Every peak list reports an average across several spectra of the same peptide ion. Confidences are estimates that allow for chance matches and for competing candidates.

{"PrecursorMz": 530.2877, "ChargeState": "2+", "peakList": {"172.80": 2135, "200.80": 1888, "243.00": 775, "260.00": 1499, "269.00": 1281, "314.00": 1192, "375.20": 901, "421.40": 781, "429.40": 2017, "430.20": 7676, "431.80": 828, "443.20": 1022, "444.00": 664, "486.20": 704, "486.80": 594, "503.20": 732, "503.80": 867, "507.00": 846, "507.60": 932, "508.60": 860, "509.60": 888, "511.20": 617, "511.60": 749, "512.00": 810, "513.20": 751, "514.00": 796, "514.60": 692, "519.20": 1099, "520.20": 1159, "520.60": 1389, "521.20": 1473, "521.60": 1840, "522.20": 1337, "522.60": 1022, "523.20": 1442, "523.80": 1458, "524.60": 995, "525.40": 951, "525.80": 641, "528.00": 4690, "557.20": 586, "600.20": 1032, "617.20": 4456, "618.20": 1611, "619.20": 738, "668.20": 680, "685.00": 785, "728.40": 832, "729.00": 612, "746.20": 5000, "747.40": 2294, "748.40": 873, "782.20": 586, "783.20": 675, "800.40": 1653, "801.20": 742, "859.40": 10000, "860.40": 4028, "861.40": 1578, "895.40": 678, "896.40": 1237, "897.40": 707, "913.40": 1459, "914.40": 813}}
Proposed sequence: SLLENQDIK, 99%
Modifications: none
Molecular formula: C45H78N12O17
Order not fixed by the main ion series: none
Labelled peaks: 260.00: y2, 375.20: y3, 503.20: y4, 617.20: y5, 746.20: y6, 859.40: y7, 430.20: y7(2+), 486.80: y8(2+), 200.80: b2, 314.00: b3, 443.20: b4, 557.20: b5, 800.40: b7, 913.40: b8, 486.20: y4-NH3, 600.20: y5-NH3, 668.20: b6-NH3, 782.20: b7-H2O, 783.20: b7-NH3, 895.40: b8-H2O, 896.40: b8-NH3, 172.80: a2, 521.20: precursor-H2O(2+), 618.20: y5 iso1, 860.40: y7 iso1, 897.40: b8-NH3 iso1, 914.40: b8 iso1

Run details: The material is from Danio rerio. Acquired with CID fragmentation. Fragment masses are of low resolution, good to about 0.5 m/z.